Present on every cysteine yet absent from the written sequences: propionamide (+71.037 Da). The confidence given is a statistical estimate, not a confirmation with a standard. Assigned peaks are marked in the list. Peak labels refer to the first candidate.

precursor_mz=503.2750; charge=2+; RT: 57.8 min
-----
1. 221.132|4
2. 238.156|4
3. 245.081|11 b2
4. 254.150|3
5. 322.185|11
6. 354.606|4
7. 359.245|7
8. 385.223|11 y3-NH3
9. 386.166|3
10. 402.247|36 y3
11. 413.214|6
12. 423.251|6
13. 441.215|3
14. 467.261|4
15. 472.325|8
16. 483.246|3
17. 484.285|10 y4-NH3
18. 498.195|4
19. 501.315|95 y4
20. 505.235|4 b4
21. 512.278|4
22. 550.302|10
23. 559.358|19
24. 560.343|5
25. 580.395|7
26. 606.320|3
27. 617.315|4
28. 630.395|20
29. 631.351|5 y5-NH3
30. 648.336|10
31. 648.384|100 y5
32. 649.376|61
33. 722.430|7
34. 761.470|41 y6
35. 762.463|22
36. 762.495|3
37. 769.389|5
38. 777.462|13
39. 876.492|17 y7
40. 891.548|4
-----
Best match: EDLFVNIR
Confidence: near certain, 99%
Monoisotopic mass: 1004.5291 Da
Precursor mass error: +6.3 ppm
Intensity explained: 55%
Bond coverage: 5 of 7
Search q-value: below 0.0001
Species: Homo sapiens
Measured neutral mass: 1004.535 Da
Cleavage: one end was not made by the enzyme
Stretches of unproven order: N6-R8

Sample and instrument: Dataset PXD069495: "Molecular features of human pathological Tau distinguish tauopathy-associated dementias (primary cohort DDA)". Taxon: Homo sapiens. Conditions of this sample: material: cerebral cortex; clinical group: chronic traumatic encephalopathy; extract: sarkosyl-insoluble fraction. The peptides come from proteins digested with trypsin. Instrument of acquisition: timsTOF Pro.